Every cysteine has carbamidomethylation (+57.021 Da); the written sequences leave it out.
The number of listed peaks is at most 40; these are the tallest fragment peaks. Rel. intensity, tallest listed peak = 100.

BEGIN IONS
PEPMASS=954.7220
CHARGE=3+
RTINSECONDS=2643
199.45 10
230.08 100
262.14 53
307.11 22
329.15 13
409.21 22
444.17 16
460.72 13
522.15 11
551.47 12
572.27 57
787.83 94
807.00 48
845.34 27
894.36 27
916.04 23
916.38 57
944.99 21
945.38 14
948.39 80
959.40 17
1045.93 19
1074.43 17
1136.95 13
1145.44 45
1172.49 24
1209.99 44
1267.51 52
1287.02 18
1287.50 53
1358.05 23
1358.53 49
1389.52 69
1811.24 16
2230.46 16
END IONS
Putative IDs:
* DNVDAQEREDDGKGEEEEEDYFDK via the M+1 peak: 90%
PTMs: none
Calculated monoisotopic mass: 2860.1431 Da
Matched intensity: 69%
Cleavages seen: 13 of 23
Protein: Zinc finger protein 106 (ZNF106, Q9H2Y7)
Position in protein: 46-69
Residues whose order the peaks leave open: A5-D10, G12-K13, G14-E16, E18-D20
Peak annotations: 230.08 (b2+); 262.14 (y2+); 329.15 (b3+); 409.21 (y3+); 444.17 (b4+); 572.27 (y4+); 787.83 (y13++); 845.34 (y14++); 894.36 (b16++); 916.04 (y23+++); 916.38 (y23+++ M+1); 945.38 (y7+); 948.39 (parent-H2O+++); 1074.43 (y8+); 1136.95 (b20-NH3++); 1145.44 (b20++); 1172.49 (b10+); 1287.50 (b11+); 1358.05 (b23++); 1389.52 (y11+)

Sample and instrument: This sample is of Homo sapiens origin. The sample: strain: U2OS; treatment: hydroxyurea; time: 24 h; extract: His10-SUMO-2 conjugate purification (denaturing). The protease here was trypsin. How were the ions fragmented? By HCD.